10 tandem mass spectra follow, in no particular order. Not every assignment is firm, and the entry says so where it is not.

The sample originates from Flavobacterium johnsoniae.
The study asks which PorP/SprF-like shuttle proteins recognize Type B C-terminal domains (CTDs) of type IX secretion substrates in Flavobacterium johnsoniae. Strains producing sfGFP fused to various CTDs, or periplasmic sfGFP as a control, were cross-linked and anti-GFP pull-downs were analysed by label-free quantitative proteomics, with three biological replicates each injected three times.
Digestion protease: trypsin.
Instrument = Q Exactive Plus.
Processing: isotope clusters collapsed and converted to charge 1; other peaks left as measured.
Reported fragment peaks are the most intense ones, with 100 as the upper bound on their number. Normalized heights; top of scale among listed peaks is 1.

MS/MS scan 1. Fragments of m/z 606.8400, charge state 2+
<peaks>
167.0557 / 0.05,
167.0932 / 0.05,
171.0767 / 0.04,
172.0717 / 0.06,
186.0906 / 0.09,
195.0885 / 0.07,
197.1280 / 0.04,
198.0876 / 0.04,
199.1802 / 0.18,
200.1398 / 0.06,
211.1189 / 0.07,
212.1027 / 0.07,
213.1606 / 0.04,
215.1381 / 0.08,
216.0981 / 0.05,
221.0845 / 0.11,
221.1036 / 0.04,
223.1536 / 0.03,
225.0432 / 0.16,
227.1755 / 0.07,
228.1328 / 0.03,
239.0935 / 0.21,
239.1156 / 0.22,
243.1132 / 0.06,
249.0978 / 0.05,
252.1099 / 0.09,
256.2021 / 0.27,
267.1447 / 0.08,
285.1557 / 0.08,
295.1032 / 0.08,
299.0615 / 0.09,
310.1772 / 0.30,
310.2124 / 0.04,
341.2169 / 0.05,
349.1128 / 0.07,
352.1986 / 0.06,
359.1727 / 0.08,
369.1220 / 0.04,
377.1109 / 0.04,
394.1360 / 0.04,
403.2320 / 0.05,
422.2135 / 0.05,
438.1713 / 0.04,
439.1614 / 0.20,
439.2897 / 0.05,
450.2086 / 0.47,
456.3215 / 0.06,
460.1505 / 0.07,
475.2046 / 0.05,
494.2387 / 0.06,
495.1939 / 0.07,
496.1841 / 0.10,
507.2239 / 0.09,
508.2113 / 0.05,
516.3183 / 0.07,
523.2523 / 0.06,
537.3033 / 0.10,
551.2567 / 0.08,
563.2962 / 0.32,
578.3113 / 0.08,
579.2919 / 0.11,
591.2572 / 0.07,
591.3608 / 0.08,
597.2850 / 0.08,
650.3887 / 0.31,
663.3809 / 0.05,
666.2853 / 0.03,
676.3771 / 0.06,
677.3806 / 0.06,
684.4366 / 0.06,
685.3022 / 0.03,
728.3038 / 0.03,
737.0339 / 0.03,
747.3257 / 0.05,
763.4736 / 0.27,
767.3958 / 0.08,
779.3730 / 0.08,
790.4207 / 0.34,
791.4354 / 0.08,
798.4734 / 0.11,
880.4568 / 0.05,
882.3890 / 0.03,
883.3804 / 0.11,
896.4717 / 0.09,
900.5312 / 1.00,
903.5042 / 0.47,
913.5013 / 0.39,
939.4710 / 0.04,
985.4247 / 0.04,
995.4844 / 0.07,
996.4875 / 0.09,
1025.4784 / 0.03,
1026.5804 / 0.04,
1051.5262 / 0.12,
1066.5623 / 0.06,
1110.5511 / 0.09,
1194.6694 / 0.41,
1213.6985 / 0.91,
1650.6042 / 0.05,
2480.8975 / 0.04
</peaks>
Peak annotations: y2+ 310.1772, y4+ 537.3033, y5+ 650.3887, y6+ 763.4736, y7+ 900.5312, b4+ 450.2086, b5+ 563.2962, b6+ 676.3771, b7+ 790.4207, b8+ 903.5042, b9+ 1066.5623, a2+ 172.0717, a3+ 285.1557, a4+ 422.2135, int. IIN 341.2169
Proposed peptide: (fo)-NGIHIINLYK - low, 40%

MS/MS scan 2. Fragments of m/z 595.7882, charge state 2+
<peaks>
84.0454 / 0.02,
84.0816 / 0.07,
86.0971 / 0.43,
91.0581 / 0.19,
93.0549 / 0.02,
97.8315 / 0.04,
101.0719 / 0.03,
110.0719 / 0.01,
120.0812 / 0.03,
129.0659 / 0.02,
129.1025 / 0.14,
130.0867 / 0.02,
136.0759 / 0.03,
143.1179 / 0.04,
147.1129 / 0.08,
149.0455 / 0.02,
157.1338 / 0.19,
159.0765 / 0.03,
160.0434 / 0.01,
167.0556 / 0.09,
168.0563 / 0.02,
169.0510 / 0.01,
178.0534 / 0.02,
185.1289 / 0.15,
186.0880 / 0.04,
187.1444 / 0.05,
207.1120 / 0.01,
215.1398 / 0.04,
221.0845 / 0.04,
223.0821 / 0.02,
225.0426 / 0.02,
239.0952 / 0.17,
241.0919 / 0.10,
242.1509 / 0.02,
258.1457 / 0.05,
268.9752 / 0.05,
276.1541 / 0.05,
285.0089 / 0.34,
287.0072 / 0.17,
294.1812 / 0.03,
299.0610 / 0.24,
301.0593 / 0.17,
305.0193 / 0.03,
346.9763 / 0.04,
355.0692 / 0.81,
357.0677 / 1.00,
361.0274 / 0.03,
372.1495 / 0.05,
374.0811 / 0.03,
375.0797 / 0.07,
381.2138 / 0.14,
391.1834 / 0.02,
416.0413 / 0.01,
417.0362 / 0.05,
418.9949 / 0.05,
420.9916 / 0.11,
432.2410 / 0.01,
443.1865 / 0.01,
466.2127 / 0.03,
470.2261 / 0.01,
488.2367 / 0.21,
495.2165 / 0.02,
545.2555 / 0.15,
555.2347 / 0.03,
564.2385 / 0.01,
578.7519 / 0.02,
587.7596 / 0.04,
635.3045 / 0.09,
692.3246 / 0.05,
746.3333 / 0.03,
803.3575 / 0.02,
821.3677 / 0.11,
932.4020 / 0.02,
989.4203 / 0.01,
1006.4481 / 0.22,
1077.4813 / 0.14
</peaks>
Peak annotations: y1+ 147.1129, y2+ 276.1541, y3+ 391.1834, y4+ 488.2367, y5+ 635.3045, y6+ 821.3677, y8+ 1006.4481, y9+ 1077.4813, b2+ 185.1289, b3+ 242.1509, y1-H2O+ 129.1025, y1-NH3+ 130.0867, y2-H2O+ 258.1457, y4-H2O+ 470.2261, y6-H2O+ 803.3575, y7-NH3+ 932.4020, y7-H2O++ 466.2127, y8-NH3+ 989.4203, y8-NH3++ 495.2165, a2+ 157.1338, int. GQE(cam) 372.1495, int. AGQE(cam) 443.1865, imm(E-H2O) 84.0454, imm(K-NH3) 84.0816, imm(L/I) 86.0971, imm(Q) 101.0719, imm(F) 120.0812
Proposed peptide: IAGQE(cam)FPDEK - moderate, 70%

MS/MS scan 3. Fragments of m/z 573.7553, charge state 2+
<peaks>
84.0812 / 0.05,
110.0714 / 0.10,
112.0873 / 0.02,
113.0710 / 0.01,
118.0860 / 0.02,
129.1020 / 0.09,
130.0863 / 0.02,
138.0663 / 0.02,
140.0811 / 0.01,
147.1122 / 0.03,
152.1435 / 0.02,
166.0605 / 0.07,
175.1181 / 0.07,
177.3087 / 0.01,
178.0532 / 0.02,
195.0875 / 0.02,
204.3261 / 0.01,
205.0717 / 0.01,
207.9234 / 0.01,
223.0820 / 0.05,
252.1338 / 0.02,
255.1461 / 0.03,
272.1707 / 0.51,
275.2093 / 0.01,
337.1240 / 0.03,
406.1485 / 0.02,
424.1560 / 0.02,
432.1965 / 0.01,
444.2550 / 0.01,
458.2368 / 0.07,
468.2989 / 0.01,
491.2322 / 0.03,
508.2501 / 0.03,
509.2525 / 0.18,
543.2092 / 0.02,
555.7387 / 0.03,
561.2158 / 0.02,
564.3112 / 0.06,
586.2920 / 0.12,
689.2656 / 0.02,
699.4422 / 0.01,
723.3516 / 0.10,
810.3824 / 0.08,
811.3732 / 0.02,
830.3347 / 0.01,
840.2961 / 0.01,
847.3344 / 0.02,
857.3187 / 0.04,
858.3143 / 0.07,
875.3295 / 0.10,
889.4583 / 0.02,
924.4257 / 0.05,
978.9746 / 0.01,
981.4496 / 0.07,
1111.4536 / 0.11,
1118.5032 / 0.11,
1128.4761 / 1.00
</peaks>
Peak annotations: y1+ 175.1181, y2+ 272.1707, y4+ 458.2368, y5+ 586.2920, y6+ 723.3516, y7+ 810.3824, y8+ 924.4257, y9+ 981.4496, b1+ 166.0605, b2+ 223.0820, b3+ 337.1240, b4+ 424.1560, b5+ 561.2158, b8+ 875.3295, y2-NH3+ 255.1461, b2-H2O+ 205.0717, b4-H2O+ 406.1485, b5-H2O+ 543.2092, b8-H2O+ 857.3187, b8-NH3+ 858.3143, a1+ 138.0663, a2+ 195.0875, imm(H) 110.0714, imm(R-NH3) 112.0873
Proposed peptide: (fo)-HGNSHQGEPR - high, 90%

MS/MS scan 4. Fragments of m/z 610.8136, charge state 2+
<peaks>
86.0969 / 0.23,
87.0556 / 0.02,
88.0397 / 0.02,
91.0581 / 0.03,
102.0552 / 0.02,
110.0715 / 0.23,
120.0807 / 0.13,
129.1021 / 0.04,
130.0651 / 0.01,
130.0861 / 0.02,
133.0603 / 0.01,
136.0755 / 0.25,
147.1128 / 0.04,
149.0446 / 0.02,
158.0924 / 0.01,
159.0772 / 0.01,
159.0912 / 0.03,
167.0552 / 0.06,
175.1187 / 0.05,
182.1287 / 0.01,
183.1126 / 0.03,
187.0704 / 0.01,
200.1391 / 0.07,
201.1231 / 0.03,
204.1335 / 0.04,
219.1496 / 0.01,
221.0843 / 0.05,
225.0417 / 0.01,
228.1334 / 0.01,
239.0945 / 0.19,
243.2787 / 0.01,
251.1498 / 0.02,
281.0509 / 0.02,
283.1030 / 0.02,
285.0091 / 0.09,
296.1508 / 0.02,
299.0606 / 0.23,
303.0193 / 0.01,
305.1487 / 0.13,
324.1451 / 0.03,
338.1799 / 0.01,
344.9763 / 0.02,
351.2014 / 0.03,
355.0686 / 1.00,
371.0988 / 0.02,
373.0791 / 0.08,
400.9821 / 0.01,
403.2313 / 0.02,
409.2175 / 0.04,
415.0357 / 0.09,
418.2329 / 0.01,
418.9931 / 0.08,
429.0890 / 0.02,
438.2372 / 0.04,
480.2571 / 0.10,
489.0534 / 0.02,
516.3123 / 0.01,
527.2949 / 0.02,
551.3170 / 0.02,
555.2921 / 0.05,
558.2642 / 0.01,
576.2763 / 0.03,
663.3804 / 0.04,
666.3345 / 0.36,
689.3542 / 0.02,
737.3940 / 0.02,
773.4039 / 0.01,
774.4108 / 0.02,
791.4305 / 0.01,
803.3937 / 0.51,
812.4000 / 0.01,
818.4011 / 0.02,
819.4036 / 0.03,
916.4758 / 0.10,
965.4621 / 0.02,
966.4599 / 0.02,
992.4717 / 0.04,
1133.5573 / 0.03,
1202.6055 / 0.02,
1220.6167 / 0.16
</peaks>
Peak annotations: y1+ 175.1187, y2+ 338.1799, y3+ 409.2175, y4+ 480.2571, y5+ 666.3345, y6+ 803.3937, y7+ 916.4758, b2+ 305.1487, b3+ 418.2329, b4+ 555.2921, b6+ 812.4000, y1-NH3+ 158.0924, a4+ 527.2949, precursor+ 1220.6167, imm(L/I) 86.0969, imm(H) 110.0715, imm(Y) 136.0755, imm(W) 159.0912
Proposed peptide: (fo)-IYLHWAAYR - high, 85%

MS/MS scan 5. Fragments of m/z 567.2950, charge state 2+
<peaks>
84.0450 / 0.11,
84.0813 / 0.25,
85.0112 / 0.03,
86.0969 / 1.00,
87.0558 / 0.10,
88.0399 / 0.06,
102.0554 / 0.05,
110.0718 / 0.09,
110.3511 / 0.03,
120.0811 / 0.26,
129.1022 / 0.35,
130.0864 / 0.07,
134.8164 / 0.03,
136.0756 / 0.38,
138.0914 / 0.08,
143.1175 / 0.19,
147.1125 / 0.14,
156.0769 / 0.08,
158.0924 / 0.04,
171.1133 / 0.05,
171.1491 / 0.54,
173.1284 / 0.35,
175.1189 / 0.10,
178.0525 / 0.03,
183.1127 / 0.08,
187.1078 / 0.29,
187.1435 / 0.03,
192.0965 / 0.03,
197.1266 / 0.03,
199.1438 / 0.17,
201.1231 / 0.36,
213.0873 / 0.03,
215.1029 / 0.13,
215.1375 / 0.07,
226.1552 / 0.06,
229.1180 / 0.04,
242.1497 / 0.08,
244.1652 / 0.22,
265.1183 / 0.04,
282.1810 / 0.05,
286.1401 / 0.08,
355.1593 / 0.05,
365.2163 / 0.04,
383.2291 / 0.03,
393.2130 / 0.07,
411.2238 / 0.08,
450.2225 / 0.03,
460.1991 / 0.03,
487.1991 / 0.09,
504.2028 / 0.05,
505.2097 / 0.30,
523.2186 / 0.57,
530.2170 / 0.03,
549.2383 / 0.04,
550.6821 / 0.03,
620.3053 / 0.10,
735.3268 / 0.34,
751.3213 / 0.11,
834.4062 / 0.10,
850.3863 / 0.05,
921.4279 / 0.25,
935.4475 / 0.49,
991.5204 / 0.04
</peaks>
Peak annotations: y1+ 147.1125, y2+ 244.1652, y5+ 620.3053, y6+ 735.3268, y7+ 834.4062, y8+ 935.4475, b2+ 199.1438, y1-H2O+ 129.1022, y1-NH3+ 130.0864, y2-H2O+ 226.1552, b3-H2O+ 282.1810, a2+ 171.1491, imm(K-NH3) 84.0813, imm(N) 87.0558, imm(D) 88.0399, imm(F) 120.0811
Proposed peptide: VVTVDFS(fo)NPK - high, 85%

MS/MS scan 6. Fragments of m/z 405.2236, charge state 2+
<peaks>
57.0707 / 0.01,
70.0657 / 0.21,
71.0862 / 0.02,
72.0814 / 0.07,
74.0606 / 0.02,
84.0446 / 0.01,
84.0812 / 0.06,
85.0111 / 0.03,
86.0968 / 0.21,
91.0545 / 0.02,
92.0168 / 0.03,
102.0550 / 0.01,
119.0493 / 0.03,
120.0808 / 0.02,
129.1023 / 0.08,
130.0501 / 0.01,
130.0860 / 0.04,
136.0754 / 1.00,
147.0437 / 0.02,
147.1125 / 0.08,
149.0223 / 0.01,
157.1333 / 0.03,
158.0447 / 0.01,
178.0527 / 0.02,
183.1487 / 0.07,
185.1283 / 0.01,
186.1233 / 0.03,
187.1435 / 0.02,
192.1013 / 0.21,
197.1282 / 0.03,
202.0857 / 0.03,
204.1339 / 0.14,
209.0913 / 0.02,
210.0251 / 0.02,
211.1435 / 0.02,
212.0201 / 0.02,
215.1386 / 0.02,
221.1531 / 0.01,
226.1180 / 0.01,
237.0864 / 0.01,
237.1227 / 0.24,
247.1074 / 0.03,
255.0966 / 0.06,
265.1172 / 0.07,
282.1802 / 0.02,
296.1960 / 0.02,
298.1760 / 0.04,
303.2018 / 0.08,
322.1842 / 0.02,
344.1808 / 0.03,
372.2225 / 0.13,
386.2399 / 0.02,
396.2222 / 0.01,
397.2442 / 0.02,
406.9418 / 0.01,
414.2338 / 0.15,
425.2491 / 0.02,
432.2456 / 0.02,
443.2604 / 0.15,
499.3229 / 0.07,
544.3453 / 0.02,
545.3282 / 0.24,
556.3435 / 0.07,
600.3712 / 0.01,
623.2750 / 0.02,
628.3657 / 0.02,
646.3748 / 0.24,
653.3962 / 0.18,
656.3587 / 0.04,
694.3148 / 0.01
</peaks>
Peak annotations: y1+ 147.1125, y2+ 204.1339, y3+ 303.2018, y4+ 432.2456, y5+ 545.3282, y6+ 646.3748, b2+ 265.1172, y1-H2O+ 129.1023, y1-NH3+ 130.0860, y2-H2O+ 186.1233, y4-H2O+ 414.2338, y6-H2O+ 628.3657, b2-H2O+ 247.1074, a2+ 237.1227, precursor-H2O++ 396.2222, int. TL-CO 187.1435, int. TL-H2O 197.1282, int. TL 215.1386, int. TLT(fo) 344.1808, imm(V) 72.0814, imm(T) 74.0606, imm(K-NH3) 84.0812, imm(L/I) 86.0968, imm(Y) 136.0754
Proposed peptide: YTLT(fo)VGK - high, 90%

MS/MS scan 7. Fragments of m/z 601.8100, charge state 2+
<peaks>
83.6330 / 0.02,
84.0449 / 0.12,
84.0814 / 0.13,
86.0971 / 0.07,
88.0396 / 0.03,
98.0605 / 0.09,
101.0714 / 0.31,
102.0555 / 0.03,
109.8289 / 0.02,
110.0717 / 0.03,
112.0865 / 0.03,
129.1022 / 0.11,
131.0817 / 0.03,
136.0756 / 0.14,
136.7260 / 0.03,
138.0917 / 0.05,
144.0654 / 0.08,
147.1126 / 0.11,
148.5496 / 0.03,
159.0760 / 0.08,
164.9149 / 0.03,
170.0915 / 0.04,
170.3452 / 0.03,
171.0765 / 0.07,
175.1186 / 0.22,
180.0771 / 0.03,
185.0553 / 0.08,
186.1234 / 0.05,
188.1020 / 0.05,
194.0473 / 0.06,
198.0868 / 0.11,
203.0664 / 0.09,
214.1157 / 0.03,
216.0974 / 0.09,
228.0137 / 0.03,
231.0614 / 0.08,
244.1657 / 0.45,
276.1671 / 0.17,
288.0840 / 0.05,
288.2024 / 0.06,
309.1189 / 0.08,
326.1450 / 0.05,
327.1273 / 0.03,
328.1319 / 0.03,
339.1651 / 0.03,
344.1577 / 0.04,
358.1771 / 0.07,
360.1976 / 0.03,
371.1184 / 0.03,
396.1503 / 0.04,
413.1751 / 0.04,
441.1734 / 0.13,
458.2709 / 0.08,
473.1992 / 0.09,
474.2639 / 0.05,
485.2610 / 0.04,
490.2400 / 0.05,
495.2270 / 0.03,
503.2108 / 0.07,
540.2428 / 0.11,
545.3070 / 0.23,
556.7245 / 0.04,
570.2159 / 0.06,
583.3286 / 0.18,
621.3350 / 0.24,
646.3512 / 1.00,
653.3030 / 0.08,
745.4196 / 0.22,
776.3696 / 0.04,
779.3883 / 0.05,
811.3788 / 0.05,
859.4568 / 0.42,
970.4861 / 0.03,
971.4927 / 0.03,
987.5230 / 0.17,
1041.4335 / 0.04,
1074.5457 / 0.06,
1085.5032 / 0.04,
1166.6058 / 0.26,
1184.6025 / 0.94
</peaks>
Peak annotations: y1+ 175.1186, y2+ 288.2024, y3+ 474.2639, y4+ 545.3070, y5+ 646.3512, y6+ 745.4196, y7+ 859.4568, y8+ 987.5230, y9+ 1074.5457, b2+ 216.0974, b3+ 344.1577, y8-NH3+ 970.4861, y8-H2O++ 485.2610, b2-H2O+ 198.0868, b3-H2O+ 326.1450, b3-NH3+ 327.1273, b4-NH3+ 441.1734, b5-NH3+ 540.2428, a1+ 101.0714, a2+ 188.1020, imm(Q-NH3) 84.0449, imm(L/I) 86.0971, imm(R-NH3) 112.0865, y8-NH3+ iso1 971.4927
Proposed peptide: QSQNVTAE(cam)IR - high, 90%

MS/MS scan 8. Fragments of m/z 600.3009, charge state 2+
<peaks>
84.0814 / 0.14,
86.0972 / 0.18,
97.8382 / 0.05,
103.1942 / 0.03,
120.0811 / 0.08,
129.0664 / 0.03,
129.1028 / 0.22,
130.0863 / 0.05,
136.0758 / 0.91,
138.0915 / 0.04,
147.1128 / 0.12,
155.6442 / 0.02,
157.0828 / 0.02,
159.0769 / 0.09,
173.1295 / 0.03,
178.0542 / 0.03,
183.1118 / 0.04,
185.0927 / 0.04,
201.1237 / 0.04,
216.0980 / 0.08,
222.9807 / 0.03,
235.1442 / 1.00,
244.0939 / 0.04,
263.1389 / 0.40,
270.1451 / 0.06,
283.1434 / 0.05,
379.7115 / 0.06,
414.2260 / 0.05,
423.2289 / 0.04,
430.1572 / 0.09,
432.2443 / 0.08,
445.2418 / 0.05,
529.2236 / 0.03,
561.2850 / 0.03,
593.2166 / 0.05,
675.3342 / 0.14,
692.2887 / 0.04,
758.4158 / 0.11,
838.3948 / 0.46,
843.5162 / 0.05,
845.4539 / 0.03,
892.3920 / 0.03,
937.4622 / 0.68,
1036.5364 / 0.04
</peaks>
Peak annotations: y1+ 147.1128, y3+ 432.2443, y4+ 561.2850, y5+ 675.3342, y6+ 838.3948, y7+ 937.4622, y8+ 1036.5364, b2+ 263.1389, y1-H2O+ 129.1028, y1-NH3+ 130.0863, a2+ 235.1442, int. NE-CO 216.0980, int. NE 244.0939, int. NEE(cam) 430.1572, int. NEE(cam)V 529.2236, int. YNEE(cam) 593.2166, imm(K-NH3) 84.0814, imm(Y) 136.0758
Proposed peptide: YVVYNEE(cam)VK - moderate, 70%

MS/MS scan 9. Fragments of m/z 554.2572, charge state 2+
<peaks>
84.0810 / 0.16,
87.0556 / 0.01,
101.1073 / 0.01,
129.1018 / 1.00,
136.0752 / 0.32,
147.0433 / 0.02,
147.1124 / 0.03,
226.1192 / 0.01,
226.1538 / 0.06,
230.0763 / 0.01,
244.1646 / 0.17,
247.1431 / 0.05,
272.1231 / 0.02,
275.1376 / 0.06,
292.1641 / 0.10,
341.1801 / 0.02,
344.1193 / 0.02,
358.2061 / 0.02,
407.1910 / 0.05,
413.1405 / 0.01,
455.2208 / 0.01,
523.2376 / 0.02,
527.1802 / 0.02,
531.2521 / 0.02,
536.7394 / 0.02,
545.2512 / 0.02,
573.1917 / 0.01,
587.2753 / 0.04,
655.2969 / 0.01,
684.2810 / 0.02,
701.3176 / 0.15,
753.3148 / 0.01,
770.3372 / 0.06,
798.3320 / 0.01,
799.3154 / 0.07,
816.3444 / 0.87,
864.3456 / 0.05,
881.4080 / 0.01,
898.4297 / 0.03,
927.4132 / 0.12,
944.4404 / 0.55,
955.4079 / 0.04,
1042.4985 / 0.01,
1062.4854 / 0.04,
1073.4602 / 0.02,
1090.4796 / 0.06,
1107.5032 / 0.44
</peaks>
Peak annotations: y1+ 147.1124, y2+ 244.1646, y3+ 358.2061, y5+ 587.2753, y6+ 701.3176, y7+ 816.3444, y8+ 944.4404, b2+ 292.1641, b3+ 407.1910, b7+ 864.3456, y1-H2O+ 129.1018, y2-H2O+ 226.1538, y3-NH3+ 341.1801, y4-H2O+ 455.2208, y7-H2O+ 798.3320, y7-NH3+ 799.3154, y8-NH3+ 927.4132, b2-NH3+ 275.1376, precursor-H2O++ 545.2512, precursor+ 1107.5032, int. DN 230.0763, int. DNN 344.1193, imm(K-NH3) 84.0810, imm(N) 87.0556, imm(K) 101.1073, imm(Y) 136.0752
Proposed peptide: YKDNNS(fo)NPK - high, 90%

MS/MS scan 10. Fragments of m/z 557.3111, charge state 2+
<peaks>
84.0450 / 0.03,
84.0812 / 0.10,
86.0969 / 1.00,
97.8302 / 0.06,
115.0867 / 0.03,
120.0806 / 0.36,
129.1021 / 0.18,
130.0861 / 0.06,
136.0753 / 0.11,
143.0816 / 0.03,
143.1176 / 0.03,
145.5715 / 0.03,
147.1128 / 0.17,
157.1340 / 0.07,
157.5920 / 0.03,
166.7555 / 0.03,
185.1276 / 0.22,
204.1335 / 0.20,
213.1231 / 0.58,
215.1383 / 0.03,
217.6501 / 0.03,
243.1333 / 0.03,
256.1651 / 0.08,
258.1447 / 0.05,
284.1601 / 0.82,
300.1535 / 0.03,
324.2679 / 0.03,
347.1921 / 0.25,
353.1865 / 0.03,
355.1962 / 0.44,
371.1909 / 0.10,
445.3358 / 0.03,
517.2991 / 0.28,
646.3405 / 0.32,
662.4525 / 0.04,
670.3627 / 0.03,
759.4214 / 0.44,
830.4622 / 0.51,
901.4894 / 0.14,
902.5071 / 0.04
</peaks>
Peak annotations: y1+ 147.1128, y3+ 347.1921, y5+ 517.2991, y6+ 646.3405, y7+ 759.4214, y8+ 830.4622, y9+ 901.4894, b2+ 213.1231, b3+ 284.1601, b4+ 355.1962, y1-H2O+ 129.1021, y1-NH3+ 130.0861, y2-H2O+ 258.1447, a2+ 185.1276, a3+ 256.1651, int. AA-CO 115.0867, int. AA 143.0816, int. IE-CO 215.1383, int. IE 243.1333, int. IEG 300.1535, int. AIEG 371.1909, imm(E-H2O) 84.0450, imm(K-NH3) 84.0812, imm(L/I) 86.0969
Proposed peptide: (fo)-AIAAIEGIAEK - high, 90%